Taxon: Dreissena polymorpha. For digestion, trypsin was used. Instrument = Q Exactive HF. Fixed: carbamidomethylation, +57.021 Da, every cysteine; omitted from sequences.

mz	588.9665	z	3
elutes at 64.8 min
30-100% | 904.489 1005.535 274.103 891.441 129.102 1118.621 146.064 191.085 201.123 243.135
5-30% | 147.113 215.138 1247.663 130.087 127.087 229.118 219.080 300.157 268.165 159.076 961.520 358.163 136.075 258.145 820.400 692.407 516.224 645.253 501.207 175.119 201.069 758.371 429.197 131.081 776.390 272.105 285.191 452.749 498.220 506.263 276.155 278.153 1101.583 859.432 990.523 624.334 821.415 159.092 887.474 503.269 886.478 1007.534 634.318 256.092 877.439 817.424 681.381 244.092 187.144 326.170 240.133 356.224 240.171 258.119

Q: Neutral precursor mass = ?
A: 1763.878 Da, obtained as 3 × (m/z − 1.00728).

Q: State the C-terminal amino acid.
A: K, lysine.

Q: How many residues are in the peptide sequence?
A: Its length is 15 residues.

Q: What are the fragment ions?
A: y1-H2O (129.102), y1-NH3 (130.087), y1 (147.113), a2 (191.085), b2-H2O (201.069), b2 (219.080), int. SAD-H2O (256.092), y2-H2O (258.145), b3-H2O (272.105), int. SAD (274.103), y2 (276.155), int. ADL (300.157), int. DLE (358.163), int. ADLE (429.197), y7++ (452.749), y8++ (503.269), y10++ (624.334), y5 (692.407), y14++ (817.424), y7-H2O (886.478), y7 (904.489), y8 (1005.535), y9-NH3 (1101.583), y9 (1118.621), y10 (1247.663)

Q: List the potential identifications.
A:
#1 MSADLEITPDRFIEK [confident]

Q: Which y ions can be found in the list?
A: y1, y2, y5, y7, y8, y9, y10 and y14.

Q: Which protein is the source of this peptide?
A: Integrin alpha-2 domain-containing protein (DPMN_058602, A0A9D4C2H5), residues 373 to 387.

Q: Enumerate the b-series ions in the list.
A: b2.